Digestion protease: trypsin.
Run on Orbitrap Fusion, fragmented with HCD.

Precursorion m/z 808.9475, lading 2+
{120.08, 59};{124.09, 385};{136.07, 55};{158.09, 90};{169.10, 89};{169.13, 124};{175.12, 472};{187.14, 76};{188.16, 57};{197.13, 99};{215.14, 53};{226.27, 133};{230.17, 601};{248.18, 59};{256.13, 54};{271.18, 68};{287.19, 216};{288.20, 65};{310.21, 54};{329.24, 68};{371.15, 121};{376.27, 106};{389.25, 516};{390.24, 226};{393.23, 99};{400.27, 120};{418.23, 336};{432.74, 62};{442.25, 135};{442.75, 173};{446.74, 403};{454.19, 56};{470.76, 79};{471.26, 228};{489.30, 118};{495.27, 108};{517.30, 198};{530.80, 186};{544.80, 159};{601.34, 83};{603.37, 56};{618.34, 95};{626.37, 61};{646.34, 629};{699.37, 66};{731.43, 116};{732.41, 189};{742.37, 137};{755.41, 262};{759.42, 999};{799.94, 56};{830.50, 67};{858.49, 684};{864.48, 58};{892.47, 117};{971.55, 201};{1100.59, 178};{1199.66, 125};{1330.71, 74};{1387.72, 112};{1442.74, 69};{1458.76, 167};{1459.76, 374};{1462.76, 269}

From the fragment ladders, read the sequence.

Since the precursor at m/z 808.9475 has charge 2+, its neutral mass is 1615.880 Da.

y series (read from the C-terminus; start 19.018, water plus a proton):
y1 175.12: +156.10 = R
y2 288.20: +113.08 = L/I
y3 389.25: +101.05 = T
y(n) 971.55: +582.30 = a gap, not read here
y(n) 1100.59: +129.04 = E
y(n) 1199.66: +99.07 = V
y(n) 1330.71: +131.05 = M
Spacing between the final y ion and MH+: 286.18 = G with the terminal +229.16

With a proton (1.007) as the starting point, the b ladder from the N-terminus reads:
b1 287.19: +286.18 = G with the terminal +229.16
b2 418.23: +131.04 = M
b3 517.30: +99.07 = V
b4 646.34: +129.04 = E
b5 759.42: +113.08 = L/I
b6 858.49: +99.07 = V

Across the two ladders, b 858.49 to the complement of y 389.25: 370.15 = a gap, not read here

Sequence with mass gaps: (+229.16)-GMVELV[gap 370.15]TLR. L is written for L/I.

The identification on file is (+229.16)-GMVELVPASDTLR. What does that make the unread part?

370.15: PASD, 370.149 by calculation
Peptide mass: 1615.881 Da (calculated).

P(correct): 99%
Explained peaks: 158.09: y1-17, 169.10: PA internal, 169.13: VP-28 internal, 175.12: y1, 187.14: TL-28 internal, 197.13: VP internal, 215.14: TL internal, 230.17: cleaved tag, 256.13: PAS internal, 271.18: y2-17, 287.19: b1, 288.20: y2, 310.21: LVP internal, 371.15: PASD internal, 389.25: y3, 390.24: a2, 418.23: b2, 489.30: a3, 517.30: b3, 618.34: a4, 646.34: b4, 731.43: a5, 742.37: y7-17, 759.42: b5, 799.94: p-18^2, 830.50: a6, 858.49: b6, 971.55: y9, 1100.59: y10, 1199.66: y11, 1330.71: y12